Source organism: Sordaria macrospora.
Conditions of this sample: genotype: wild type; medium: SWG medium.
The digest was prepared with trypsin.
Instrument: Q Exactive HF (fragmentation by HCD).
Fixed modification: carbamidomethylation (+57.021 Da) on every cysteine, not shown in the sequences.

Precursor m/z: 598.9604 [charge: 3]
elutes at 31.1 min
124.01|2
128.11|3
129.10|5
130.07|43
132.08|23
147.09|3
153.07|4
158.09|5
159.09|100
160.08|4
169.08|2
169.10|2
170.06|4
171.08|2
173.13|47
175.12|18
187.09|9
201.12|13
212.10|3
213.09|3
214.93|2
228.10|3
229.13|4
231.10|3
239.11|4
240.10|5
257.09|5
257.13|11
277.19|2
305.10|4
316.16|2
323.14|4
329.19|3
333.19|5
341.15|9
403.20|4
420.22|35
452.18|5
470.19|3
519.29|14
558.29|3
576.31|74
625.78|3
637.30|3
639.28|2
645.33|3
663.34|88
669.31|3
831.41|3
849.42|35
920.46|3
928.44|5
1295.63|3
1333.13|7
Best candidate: SIQQTESTAWSGVSSAR, 0.99
Modifications: none
Calculated mass: 1793.8544 Da
Bonds covered: 11 of 16
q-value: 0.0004
Protein: DUF6314 domain-containing protein (SMACR_01467, A0A8S8ZS00)
Residues: 489-505
Protein's organism: Sordaria macrospora
Order not fixed by the main ion series: S1-I2, Q4-T5, E6-T8, S15-A16
Matched peaks: 175.12 [y1], 333.19 [y3], 420.22 [y4], 519.29 [y5], 576.31 [y6], 663.34 [y7], 849.42 [y8], 920.46 [y9], 201.12 [b2], 329.19 [b3], 558.29 [b5], 158.09 [y1-NH3], 229.13 [y2-NH3], 316.16 [y3-NH3], 403.20 [y4-NH3], 831.41 [y8-H2O], 928.44 [b9-H2O], 173.13 [a2], 213.09 [TE-H2O internal], 231.10 [TE internal], 257.13 [QQ internal], 159.09 [imm W]